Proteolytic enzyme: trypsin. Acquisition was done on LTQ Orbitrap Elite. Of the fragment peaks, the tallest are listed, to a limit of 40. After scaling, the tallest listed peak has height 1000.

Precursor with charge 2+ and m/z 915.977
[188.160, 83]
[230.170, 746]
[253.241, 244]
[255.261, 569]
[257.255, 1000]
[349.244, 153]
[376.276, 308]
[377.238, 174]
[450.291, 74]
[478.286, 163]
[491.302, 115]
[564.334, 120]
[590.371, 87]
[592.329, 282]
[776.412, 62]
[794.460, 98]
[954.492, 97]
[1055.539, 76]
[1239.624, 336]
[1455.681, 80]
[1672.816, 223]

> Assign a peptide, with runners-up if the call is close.
[TMT6plex]-FTNPSTC[Carbamidomethyl]GFVDK[TMT6plex]
Estimated confidence: 0.99
Next best: none

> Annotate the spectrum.
230.17 is whole tag, 349.24 is a1, 376.28 is y1, 377.24 is b1, 450.29 is a2, 478.29 is b2, 491.30 is y2, 564.33 is a3, 590.37 is y3, 592.33 is b3, 776.41 is b5, 794.46 is y5, 954.49 is y6, 1055.54 is y7, 1239.62 is y9, 1455.68 is b11

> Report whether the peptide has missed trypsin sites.
Zero.

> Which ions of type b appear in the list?
b1, b2, b3, b5 and b11.